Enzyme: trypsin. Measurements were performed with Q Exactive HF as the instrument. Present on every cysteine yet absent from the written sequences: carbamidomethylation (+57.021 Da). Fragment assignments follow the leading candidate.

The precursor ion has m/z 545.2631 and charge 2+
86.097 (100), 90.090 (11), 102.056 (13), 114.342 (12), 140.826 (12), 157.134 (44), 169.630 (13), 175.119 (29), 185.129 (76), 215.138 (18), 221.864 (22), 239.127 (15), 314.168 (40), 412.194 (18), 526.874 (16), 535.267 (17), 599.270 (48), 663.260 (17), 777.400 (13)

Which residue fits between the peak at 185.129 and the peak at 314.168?
The gap equals 129.039 and corresponds to glutamate (E), which has a residue mass of 129.043.

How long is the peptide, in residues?
Residue count: 9.

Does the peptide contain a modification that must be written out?
Yes. On the peptide: oxidation on M6 and oxidation on M7.

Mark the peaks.
175.119 [y1 +R]; 663.260 [y5]; 185.129 [b2 +IA]; 314.168 [b3 +E]; 599.270 [y5-CH4SO]; 157.134 [a2]; 86.097 [Imm-L/I]; 102.056 [Imm-E]

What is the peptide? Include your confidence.
IAEIGM(ox)M(ox)HR, 99%

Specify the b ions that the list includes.
b2 and b3.

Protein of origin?
Threonine--tRNA ligase (thrS, Q04JD7, Streptococcus pneumoniae), residues 357 to 365.